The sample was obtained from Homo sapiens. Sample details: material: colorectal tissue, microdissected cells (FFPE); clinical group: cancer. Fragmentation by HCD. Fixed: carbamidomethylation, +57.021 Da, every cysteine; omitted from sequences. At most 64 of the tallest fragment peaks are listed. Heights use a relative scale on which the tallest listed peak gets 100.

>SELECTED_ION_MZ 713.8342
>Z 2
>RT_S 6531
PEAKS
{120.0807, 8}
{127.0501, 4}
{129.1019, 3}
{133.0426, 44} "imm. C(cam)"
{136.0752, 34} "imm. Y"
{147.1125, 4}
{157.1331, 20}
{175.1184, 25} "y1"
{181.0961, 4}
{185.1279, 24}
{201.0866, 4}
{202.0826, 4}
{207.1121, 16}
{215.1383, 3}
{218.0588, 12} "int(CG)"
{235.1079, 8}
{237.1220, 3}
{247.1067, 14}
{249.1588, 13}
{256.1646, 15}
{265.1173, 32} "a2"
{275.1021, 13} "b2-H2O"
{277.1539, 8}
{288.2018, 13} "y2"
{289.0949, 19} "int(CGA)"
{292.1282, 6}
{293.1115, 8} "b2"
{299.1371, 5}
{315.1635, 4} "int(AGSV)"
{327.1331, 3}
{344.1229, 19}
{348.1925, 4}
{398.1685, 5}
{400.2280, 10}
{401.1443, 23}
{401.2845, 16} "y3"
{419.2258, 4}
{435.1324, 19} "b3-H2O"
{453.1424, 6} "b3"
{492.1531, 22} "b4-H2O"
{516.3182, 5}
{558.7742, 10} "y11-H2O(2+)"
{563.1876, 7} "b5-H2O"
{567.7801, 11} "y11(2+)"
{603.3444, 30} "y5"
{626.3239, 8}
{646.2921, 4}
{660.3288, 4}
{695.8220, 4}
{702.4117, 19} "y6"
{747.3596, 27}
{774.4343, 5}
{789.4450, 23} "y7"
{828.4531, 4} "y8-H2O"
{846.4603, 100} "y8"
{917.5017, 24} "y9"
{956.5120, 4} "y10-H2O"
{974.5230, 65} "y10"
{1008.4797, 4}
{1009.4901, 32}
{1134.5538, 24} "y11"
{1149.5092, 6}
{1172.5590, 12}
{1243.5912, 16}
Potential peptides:
1. EYCGAGSVSDIIR - confident
Modifications: only the fixed ones
Chemical formula: C59H95N17O22S
Precursor error: -1.4 ppm
Explained intensity: 62%
Bond coverage: 10 of 12